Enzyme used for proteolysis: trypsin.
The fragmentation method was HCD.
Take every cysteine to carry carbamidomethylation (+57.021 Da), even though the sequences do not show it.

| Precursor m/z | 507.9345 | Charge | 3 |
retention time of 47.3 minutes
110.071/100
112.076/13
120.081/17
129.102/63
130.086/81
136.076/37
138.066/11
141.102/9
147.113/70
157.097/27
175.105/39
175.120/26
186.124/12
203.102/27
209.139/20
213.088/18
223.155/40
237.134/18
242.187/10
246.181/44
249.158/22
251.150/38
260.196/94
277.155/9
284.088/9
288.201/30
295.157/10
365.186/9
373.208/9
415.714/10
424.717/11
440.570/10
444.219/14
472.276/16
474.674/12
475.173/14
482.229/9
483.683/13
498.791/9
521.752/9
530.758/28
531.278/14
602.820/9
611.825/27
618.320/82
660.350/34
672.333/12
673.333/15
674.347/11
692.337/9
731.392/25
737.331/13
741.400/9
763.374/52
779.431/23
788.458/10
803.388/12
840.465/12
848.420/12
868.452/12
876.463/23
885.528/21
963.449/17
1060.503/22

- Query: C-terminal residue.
  Lysine, i.e. K.

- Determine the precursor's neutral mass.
  The m/z less the proton mass (1.00728), all multiplied by 3, is 1520.782 Da.

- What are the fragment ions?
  {"y1 +K": 147.113, "y2 +I": 260.196, "y4 +PD": 472.276, "y7 +SAT": 731.392, "y8 +H": 868.452, "y12(2+)": 611.825, "y13(2+) +P": 660.350, "y13(3+)": 440.570, "b2 +TT": 203.102, "y1-H2O": 129.102, "y1-NH3": 130.086, "y2-H2O": 242.187, "y12-H2O(2+)": 602.820, "a2": 175.105, "immonium H": 110.071}

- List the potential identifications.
  TTPPASVHSATPDIK - 0.99